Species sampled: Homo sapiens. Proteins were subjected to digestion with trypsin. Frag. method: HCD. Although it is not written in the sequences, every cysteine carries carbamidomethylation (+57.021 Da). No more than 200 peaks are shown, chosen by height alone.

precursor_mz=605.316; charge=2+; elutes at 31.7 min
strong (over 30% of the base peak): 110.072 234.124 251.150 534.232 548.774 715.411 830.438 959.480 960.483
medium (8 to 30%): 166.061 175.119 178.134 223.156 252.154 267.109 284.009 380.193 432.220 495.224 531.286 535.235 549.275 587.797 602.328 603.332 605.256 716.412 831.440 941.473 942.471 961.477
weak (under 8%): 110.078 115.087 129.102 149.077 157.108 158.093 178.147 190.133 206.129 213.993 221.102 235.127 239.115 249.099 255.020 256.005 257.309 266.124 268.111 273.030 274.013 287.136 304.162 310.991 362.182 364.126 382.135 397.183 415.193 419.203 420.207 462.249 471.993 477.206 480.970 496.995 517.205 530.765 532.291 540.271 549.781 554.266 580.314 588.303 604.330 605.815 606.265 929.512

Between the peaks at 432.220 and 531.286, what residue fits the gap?
The difference is 99.066, which corresponds to valine (V), residue mass 99.068.

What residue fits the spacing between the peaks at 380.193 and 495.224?
Difference 115.031, in line with aspartate (D) (residue mass 115.027).

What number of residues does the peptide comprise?
Peptide length = 10 residues.

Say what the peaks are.
175.119 y1 +R, 304.162 y2 +E, 432.220 y3 +Q, 531.286 y4 +V, 602.328 y5 +A, 715.411 y6 +L, 830.438 y7 +D, 959.480 y8 +Q[+0.9840], 548.774 y9²⁺ +H, 251.150 b2 +LH, 380.193 b3 +Q[+0.9840], 495.224 b4 +D, 157.108 y1-H2O, 158.093 y1-NH3, 287.136 y2-NH3, 415.193 y3-NH3, 941.473 y8-H2O, 362.182 b3-H2O, 477.206 b4-H2O, 223.156 a2, 239.115 int(HQ[+0.9840]-CO), 267.109 int(HQ[+0.9840]), 382.135 int(HQ[+0.9840]D), 110.072 immonium H, 252.154 b2 13C, 268.111 int(HQ[+0.9840]) 13C, 532.291 y4 13C, 549.275 y9²⁺ 13C, 549.781 y9²⁺ 13C2, 603.332 y5 13C, 604.330 y5 13C2, 716.412 y6 13C, 831.440 y7 13C, 942.471 y8-H2O 13C, 960.483 y8 13C

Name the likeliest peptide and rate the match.
  LHQ[+0.9840]DLAVQER | very high, 99%

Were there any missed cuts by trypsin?
It has none.

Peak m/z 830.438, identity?
m/z: 830.438 | Ion: y7 | Description: the last 7 residues (DLAVQER), charge 1+